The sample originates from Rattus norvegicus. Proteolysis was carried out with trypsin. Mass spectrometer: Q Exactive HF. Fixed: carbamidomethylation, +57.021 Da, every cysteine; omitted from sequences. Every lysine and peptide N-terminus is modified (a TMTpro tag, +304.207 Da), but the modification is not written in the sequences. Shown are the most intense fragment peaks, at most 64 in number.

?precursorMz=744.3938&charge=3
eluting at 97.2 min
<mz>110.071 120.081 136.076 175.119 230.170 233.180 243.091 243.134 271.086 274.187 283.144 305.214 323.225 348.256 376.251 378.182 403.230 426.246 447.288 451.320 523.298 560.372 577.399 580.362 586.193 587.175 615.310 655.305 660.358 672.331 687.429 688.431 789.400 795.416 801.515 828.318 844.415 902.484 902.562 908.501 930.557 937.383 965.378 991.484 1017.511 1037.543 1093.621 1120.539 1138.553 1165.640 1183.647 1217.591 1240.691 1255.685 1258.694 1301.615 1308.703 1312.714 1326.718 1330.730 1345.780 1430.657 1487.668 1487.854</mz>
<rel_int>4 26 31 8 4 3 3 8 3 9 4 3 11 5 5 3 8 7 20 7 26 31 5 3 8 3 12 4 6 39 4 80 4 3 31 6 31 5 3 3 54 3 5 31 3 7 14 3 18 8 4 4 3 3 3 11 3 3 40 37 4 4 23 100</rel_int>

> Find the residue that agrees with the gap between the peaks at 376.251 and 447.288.
Observed difference: 71.037. Matching residue: alanine (A). Residue mass: 71.037.

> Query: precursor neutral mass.
2230.160 Da, which is the difference m/z − 1.00728 multiplied by 3.

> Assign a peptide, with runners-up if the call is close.
AALQLEYFFTAGPDEVR
Confidence: very strong, 99%
Also possible: none found

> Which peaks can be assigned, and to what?
120.081 is Imm-F; 136.076 is Imm-Y; 175.119 is y1; 243.134 is internal LE; 274.187 is y2; 305.214 is tag ion; 348.256 is a1; 376.251 is b1; 403.230 is y3; 447.288 is b2; 560.372 is b3; 615.310 is y5; 655.305 is y6-NH3; 672.331 is y6; 688.431 is b4; 801.515 is b5; 844.415 is y8; 902.562 is a6; 930.557 is b6; 991.484 is y9; 1093.621 is b7; 1120.539 is y10-H2O; 1138.553 is y10; 1240.691 is b8; 1301.615 is y11; 1430.657 is y12

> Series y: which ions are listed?
y1, y2, y3, y5, y6, y8, y9, y10, y11 and y12.

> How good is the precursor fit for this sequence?
The deviation from the calculated m/z of 744.3938 is 0.0 ppm.

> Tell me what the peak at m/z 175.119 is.
At m/z 175.119 the ion is y1, which denotes the last residue (R), charge 1+.

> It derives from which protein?
Obg-like ATPase 1 (Ola1, A0JPJ7), residues 301 to 317.